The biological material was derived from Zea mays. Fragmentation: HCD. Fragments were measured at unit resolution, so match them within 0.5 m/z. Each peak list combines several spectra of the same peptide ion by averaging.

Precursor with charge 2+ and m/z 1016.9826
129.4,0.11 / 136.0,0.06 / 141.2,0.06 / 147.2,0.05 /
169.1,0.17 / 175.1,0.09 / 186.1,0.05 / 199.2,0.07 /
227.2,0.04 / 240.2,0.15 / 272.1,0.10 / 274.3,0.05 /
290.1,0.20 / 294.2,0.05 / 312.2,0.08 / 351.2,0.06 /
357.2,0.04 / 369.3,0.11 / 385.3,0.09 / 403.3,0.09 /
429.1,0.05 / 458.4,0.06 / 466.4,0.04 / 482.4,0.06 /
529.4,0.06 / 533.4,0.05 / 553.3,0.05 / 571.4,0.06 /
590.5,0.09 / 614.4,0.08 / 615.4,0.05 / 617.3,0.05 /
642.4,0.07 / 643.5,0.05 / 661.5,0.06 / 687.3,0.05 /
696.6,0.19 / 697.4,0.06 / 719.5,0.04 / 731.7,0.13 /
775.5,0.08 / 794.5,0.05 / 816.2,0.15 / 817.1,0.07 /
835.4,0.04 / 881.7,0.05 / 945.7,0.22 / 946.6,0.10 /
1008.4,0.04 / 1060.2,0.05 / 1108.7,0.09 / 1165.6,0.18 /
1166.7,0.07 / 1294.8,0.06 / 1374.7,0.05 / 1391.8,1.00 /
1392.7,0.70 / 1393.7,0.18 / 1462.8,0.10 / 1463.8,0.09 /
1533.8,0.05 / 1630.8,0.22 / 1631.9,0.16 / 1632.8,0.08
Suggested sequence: EC(cam)LPAAPEGYGLNAGC(cam)VVR
Posterior probability: 0.99
Not ruled out: none close
Molecular formula: C86H137N25O28S2 | Bonds covered: 15 of 18 | Order not fixed by the main ion series: E1-C2, G11-L12, C16-V17
Fragment assignments:
136.0 → imm Y
175.1 → y1
272.1 → b2-H2O
274.3 → y2
290.1 → b2
385.3 → b3-H2O
403.3 → b3
482.4 → b4-H2O
533.4 → y4
553.3 → b5-H2O
571.4 → b5
590.5 → y5
614.4 → a6
642.4 → b6
661.5 → y6
696.6 → y13++
775.5 → y7
816.2 → y16++
945.7 → y9
946.6 → y9 isotope
1108.7 → y10
1165.6 → y11
1166.7 → y11 isotope
1294.8 → y12
1374.7 → y13-NH3
1391.8 → y13
1392.7 → y13 isotope
1462.8 → y14
1463.8 → y14 isotope
1533.8 → y15
1630.8 → y16
1631.9 → y16 isotope